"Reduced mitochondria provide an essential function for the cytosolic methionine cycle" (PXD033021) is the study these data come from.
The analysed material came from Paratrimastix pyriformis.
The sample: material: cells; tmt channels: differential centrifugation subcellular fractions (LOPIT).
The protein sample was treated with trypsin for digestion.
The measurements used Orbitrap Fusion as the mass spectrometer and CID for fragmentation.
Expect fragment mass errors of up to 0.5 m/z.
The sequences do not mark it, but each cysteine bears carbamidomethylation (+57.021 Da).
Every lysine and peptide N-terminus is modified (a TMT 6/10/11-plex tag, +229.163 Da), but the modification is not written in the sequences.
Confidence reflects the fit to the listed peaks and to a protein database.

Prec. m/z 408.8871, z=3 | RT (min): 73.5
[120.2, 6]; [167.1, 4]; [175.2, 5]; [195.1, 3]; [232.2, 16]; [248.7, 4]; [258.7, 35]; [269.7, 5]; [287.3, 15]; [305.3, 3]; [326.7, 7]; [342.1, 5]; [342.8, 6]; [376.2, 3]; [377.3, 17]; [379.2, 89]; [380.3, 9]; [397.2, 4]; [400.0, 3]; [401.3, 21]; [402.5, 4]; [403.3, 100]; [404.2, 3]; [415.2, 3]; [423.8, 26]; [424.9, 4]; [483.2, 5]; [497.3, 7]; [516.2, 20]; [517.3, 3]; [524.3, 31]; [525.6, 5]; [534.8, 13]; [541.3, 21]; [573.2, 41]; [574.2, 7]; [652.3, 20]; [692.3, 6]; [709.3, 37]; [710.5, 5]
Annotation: 175.2 = y1, 232.2 = y2, 379.2 = y3, 516.2 = y4, 258.7 = y4++, 573.2 = y5, 287.3 = y5++, 377.3 = b1, 524.3 = b2, 652.3 = b3, 709.3 = b4, 423.8 = b5++, 497.3 = b6++, 403.3 = prec-H2O+++, 120.2 = Imm-F, 380.3 = y3 isotope, 517.3 = y4 isotope, 574.2 = y5 isotope, 710.5 = b4 isotope
Peptide candidates:
* FFQGHFGR [confident, 99%]
Modified residues: only the fixed ones | Mass error: -0.6 ppm | Share of listed intensity explained: 79% | Bond coverage: 7 of 7 | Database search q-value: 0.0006